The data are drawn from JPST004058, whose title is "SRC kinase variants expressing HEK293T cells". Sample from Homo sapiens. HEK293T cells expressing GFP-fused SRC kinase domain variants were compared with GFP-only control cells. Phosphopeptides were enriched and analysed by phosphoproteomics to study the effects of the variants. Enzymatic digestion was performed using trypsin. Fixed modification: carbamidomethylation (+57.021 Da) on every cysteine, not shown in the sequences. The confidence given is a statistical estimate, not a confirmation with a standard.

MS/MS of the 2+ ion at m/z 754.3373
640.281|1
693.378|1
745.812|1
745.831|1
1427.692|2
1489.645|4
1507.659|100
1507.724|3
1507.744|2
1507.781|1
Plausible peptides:
  VEY[+79.9663]LDDRNTFR	about even
Marked peaks:
| m/z | ion |
|---|---|
| 640.281 | y_9²⁺ |
| 693.378 | y_5 |
| 745.812 | prec-NH3²⁺ |
| 1507.659 | prec |